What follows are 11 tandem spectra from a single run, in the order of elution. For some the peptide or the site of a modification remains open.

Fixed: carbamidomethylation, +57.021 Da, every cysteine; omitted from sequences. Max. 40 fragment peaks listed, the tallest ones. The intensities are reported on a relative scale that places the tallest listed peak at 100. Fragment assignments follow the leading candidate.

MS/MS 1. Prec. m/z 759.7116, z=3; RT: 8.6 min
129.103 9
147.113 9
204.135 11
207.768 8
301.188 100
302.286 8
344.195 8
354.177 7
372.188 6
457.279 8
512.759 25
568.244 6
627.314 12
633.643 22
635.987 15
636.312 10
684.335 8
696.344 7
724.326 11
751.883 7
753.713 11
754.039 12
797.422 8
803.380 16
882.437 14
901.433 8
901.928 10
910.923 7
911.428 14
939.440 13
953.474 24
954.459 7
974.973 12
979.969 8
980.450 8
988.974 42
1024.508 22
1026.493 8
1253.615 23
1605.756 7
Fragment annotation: y1 at 147.11, y2 at 204.14, y3 at 301.19, y5 at 457.28, y9 at 797.42, y12 at 1024.51, y12++ at 512.76, y21++ at 953.47, b5 at 372.19, b14 at 1253.62, b14++ at 627.31, b21++ at 910.92, b23++ at 988.97, y1-H2O at 129.10, b5-H2O at 354.18, b21-H2O++ at 901.93, b23-H2O++ at 979.97, b23-NH3++ at 980.45, a5 at 344.20, prec-H2O+++ at 753.71, prec-NH3+++ at 754.04, b21++ isotope at 911.43
Candidate sequences: {"GGLGSP(ox)GPKGDKGEP(ox)GGPGADGVPGK": "30%", "something unlisted": "70%"}

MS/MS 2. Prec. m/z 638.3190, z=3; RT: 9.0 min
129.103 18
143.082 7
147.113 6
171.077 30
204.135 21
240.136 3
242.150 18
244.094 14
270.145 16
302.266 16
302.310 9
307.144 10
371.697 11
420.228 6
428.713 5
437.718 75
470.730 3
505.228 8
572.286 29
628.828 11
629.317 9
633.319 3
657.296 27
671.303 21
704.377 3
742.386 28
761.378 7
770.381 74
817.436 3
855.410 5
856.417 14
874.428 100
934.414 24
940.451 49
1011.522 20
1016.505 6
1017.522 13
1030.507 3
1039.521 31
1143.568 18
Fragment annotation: y1 at 147.11, y2 at 204.14, y5 at 505.23, y6 at 633.32, y8 at 761.38, y9 at 874.43, y9++ at 437.72, y12 at 1143.57, y12++ at 572.29, y13++ at 628.83, b7 at 657.30, b8 at 770.38, b10 at 940.45, b10++ at 470.73, b11 at 1039.52, b18++ at 855.41, y1-H2O at 129.10, y9-H2O at 856.42, y9-H2O++ at 428.71, a8 at 742.39, a11 at 1011.52, int(P(ox)G-CO) at 143.08, int(P(ox)G) at 171.08, int(AGI) at 242.15, int(P(ox)GV) at 270.15
Candidate sequences: {"GERGEAGIP(ox)GVP(ox)GAKGEDGK": "75%", "something unlisted": "25%"}

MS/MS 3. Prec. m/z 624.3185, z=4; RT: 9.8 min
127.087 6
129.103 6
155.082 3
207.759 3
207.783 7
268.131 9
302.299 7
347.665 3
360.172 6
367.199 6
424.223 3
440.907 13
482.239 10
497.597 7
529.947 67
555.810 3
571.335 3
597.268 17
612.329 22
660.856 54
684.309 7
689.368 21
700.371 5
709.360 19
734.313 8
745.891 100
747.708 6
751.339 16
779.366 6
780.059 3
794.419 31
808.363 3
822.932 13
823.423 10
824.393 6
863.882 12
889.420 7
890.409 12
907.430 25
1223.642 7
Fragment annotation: y6 at 571.34, y7 at 700.37, y12++ at 555.81, y13 at 1223.64, y13++ at 612.33, y14++ at 660.86, y14+++ at 440.91, y15++ at 689.37, y16++ at 745.89, y16+++ at 497.60, y17++ at 794.42, y17+++ at 529.95, y18++ at 822.93, y25+++ at 747.71, y26+++ at 780.06, b4 at 367.20, b5 at 424.22, b9 at 779.37, b11 at 907.43, b11-H2O at 889.42, b11-NH3 at 890.41, a2 at 129.10, int(GP-CO) at 127.09, int(GP) at 155.08, int(GPP(ox)) at 268.13
Candidate sequences: {"VGPP(ox)GPSGNAGPP(ox)GPP(ox)GPAGKEGGKGPR": "65%", "something unlisted": "35%"}

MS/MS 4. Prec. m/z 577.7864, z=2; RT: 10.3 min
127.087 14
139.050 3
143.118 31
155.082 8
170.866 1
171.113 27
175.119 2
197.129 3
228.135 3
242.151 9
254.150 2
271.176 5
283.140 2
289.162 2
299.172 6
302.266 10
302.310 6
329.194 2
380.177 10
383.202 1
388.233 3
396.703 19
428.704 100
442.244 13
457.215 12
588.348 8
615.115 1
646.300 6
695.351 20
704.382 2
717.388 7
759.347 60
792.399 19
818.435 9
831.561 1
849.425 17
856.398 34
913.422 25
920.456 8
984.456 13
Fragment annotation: y1 at 175.12, y3 at 329.19, y4 at 442.24, y6 at 646.30, y7 at 759.35, y7++ at 380.18, y8 at 856.40, y8++ at 428.70, y9 at 913.42, y9++ at 457.22, y10 at 984.46, b2 at 171.11, b3 at 242.15, b4 at 299.17, y7-CH4SO at 695.35, y8-CH4SO at 792.40, y8-CH4SO++ at 396.70, y9-CH4SO at 849.43, y10-CH4SO at 920.46, a2 at 143.12, a4 at 271.18, int(GP-CO) at 127.09, int(GP) at 155.08
Candidate sequences: {"GLAGPP(ox)GM(ox)P(ox)GPR": "75%", "something unlisted": "25%"}

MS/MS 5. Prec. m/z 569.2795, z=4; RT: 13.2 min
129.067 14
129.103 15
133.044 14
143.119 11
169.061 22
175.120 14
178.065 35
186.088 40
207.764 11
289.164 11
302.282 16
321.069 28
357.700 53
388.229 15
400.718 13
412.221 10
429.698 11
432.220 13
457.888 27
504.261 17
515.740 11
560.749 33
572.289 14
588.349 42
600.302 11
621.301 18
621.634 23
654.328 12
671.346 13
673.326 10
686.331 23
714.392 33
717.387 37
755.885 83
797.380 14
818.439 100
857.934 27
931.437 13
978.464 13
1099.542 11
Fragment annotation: y1 at 175.12, y4 at 432.22, y7 at 714.39, y7++ at 357.70, y12 at 1099.54, y16++ at 755.89, y16+++ at 504.26, y18++ at 857.93, y18+++ at 572.29, y19++ at 931.44, y19+++ at 621.30, y20+++ at 654.33, y21+++ at 673.33, b2 at 186.09, b2-NH3 at 169.06, int(AG) at 129.07, int(P(ox)GP(ox)K) at 412.22, y19+++ isotope at 621.63
Candidate sequences: {"GQAGVM(ox)GFP(ox)GP(ox)KGAAGEPGKAGER": "40%", "something unlisted": "60%"}

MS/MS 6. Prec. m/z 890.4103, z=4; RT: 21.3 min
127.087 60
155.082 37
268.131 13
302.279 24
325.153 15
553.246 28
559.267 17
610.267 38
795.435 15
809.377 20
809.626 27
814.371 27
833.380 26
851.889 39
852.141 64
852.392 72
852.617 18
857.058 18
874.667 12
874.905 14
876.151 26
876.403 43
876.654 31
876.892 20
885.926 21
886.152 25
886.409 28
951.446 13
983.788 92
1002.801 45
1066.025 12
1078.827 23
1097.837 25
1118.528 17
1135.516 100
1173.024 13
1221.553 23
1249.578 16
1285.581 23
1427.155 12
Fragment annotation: y12++ at 559.27, y26+++ at 814.37, y27++ at 1249.58, y27+++ at 833.38, y28+++ at 857.06, y31+++ at 951.45, y32+++ at 983.79, y33+++ at 1002.80, y35+++ at 1078.83, y36+++ at 1097.84, y37+++ at 1135.52, y37++++ at 851.89, y38++++ at 876.15, b2 at 155.08, b3 at 268.13, b4 at 325.15, b6 at 553.25, b7 at 610.27, b13 at 1118.53, b27++ at 1221.55, a2 at 127.09, prec-NH3++++ at 886.15, y37++++ isotope at 852.14, y37++++ 2nd isotope at 852.39, y38++++ isotope at 876.40, y38++++ 2nd isotope at 876.65, prec-NH3++++ isotope at 886.41
Candidate sequences: {"GPP(ox)GPMGPP(ox)GLAGPP(ox)GESGREGAP(ox)GAEGSP(ox)GRDGSP(ox)GAK": "30%", "something unlisted": "70%"}

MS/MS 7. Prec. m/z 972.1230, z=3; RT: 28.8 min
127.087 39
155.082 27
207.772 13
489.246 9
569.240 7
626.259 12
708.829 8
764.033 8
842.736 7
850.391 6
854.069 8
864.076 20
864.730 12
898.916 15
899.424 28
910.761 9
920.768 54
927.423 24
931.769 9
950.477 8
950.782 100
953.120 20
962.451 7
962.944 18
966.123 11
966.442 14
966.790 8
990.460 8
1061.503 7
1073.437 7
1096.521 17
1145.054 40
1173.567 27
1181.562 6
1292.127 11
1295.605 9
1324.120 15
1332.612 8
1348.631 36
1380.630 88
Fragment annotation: y5 at 489.25, y15++ at 708.83, y18++ at 850.39, y19++ at 898.92, y20++ at 927.42, y21++ at 962.94, y24++ at 1096.52, y25++ at 1145.05, y26++ at 1173.57, y28++ at 1295.61, y29++ at 1324.12, y30++ at 1380.63, y30+++ at 920.77, y31+++ at 953.12, b2 at 155.08, b6 at 569.24, b7 at 626.26, b11 at 990.46, b12 at 1061.50, y30-CH4SO++ at 1348.63, a2 at 127.09, prec-CH4SO+++ at 950.78, prec-H2O+++ at 966.12, prec-NH3+++ at 966.44, y19++ isotope at 899.42
Candidate sequences: {"GPP(ox)GPM(ox)GPPGLAGPPGESGREGAP(ox)GAEGSP(ox)GR": "25%", "GPP(ox)GP(ox)MGPPGLAGPPGESGREGAP(ox)GAEGSP(ox)GR": "10%", "something unlisted": "65%"}

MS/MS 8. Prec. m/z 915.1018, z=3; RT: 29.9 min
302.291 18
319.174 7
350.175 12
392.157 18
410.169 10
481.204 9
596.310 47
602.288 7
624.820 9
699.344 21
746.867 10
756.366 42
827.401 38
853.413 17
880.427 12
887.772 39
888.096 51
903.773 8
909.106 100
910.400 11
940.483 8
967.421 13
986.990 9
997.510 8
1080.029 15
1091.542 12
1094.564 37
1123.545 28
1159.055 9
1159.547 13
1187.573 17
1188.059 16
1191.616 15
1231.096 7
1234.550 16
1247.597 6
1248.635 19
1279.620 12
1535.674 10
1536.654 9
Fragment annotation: y3 at 319.17, y6 at 602.29, y7 at 699.34, y7++ at 350.18, y8 at 756.37, y9 at 827.40, y10 at 940.48, y11 at 997.51, y12 at 1094.56, y13 at 1191.62, y13++ at 596.31, y14 at 1248.64, y14++ at 624.82, y16++ at 746.87, y19++ at 880.43, y21++ at 986.99, y23++ at 1080.03, y24++ at 1123.55, y25++ at 1159.06, y26++ at 1187.57, y27++ at 1231.10, y28++ at 1279.62, y28+++ at 853.41, b5-NH3 at 410.17, b6-NH3 at 481.20, b10-NH3 at 910.40, b11-NH3 at 967.42, b14-NH3 at 1234.55, b17-NH3 at 1535.67, prec-H2O+++ at 909.11, y25++ isotope at 1159.55
Candidate sequences: {"QGPSGASGERGPP(ox)GP(ox)MGPPGLAGPPGESGR": "35%", "QGPSGASGERGPP(ox)GPM(ox)GPPGLAGPPGESGR": "30%", "something unlisted": "35%"}

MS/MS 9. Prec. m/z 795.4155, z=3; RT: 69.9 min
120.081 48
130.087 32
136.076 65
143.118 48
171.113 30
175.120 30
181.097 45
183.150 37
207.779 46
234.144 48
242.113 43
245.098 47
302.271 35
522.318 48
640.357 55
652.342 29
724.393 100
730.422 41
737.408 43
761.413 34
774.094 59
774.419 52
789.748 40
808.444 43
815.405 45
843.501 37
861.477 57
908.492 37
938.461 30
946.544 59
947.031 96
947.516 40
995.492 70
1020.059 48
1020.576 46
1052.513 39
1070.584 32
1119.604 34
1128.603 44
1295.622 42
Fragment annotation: y2 at 234.14, y12++ at 640.36, y14++ at 761.41, y16++ at 861.48, y18++ at 946.54, y19++ at 1020.06, y20++ at 1070.58, b2 at 245.10, y1-NH3 at 130.09, prec-NH3+++ at 789.75, F immonium at 120.08
Candidate sequences: {"MP(ox)TFGLSLLEPRPAAPEVVESK": "55%", "M(ox)PTFGLSLLEPRPAAPEVVESK": "30%", "something unlisted": "15%"}

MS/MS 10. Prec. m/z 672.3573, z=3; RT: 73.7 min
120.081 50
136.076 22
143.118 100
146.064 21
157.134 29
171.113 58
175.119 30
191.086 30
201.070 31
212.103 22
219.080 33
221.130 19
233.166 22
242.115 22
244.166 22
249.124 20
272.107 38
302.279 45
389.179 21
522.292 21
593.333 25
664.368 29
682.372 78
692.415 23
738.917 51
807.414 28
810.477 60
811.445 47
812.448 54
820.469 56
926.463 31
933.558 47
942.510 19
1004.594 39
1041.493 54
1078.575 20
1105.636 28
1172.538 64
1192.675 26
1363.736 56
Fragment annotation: y1 at 175.12, y5 at 692.42, y6 at 820.47, y7 at 933.56, y8 at 1004.59, y9 at 1105.64, y10 at 1192.68, y12 at 1363.74, y12++ at 682.37, y13++ at 738.92, y14++ at 812.45, b2 at 219.08, b2-H2O at 201.07, b3-H2O at 272.11, a2 at 191.09, int(IG-CO) at 143.12, int(IG) at 171.11, int(TF-CO) at 221.13, int(TF) at 249.12, F immonium at 120.08
Candidate sequences: {"MSATFIGNSTAIQELFKR selected as M+1": "90%"}
Modified residues: none | Matched intensity: 58% | Bond coverage: 11 of 17 | Residues whose order the peaks leave open: M1-S2, A3-T4, G7-N8, E14-K17

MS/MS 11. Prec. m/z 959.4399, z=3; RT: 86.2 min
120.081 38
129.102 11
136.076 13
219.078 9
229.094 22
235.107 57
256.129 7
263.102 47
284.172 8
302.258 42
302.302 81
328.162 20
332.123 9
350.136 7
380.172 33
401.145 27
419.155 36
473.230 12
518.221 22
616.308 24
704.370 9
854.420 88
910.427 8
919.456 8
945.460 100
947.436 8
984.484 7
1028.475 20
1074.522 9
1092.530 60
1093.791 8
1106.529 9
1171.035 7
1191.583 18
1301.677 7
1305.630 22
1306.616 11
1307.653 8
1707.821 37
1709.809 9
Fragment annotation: no assignments
Candidate sequences: unidentified

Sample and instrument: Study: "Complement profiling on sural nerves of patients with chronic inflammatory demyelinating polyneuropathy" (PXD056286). The material is from Homo sapiens. Conditions of this sample: material: sural nerve. The digesting enzyme was trypsin. Data were collected with HCD fragmentation on Q Exactive HF.